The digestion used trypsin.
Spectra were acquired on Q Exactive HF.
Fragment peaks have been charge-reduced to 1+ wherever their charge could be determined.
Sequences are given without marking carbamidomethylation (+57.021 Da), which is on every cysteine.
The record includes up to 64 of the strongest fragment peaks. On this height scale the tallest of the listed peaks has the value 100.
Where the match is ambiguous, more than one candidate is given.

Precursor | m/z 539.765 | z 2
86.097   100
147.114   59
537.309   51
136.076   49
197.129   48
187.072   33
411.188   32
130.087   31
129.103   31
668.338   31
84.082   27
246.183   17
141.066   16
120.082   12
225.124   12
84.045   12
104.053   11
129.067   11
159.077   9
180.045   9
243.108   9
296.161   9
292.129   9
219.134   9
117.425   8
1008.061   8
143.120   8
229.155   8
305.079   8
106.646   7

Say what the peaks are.
imm. L/I 86.097
y1 147.114
y5 537.309
imm. Y 136.076
a2 197.129
int AD 187.072
b4 411.188
y1-NH3 130.087
y1-H2O 129.103
y6 668.338
imm. K-NH3 84.082
y2 246.183
b2 225.124
a1 84.045
imm. M 104.053
int GA 129.067
int AD-CO 159.077
b3 296.161
int GAY 292.129
y2-NH3 229.155

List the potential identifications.
(-17.03)-QIADMGAYVK
Assignment confidence: 0.99

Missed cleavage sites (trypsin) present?
None present.

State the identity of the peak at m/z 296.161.
The annotation at m/z 296.161 is b3, which stands for the first 3 residues (QIA), charge 1+.

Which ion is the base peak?
The signal at m/z 86.097 is annotated imm. L/I: the immonium ion of leucine or isoleucine.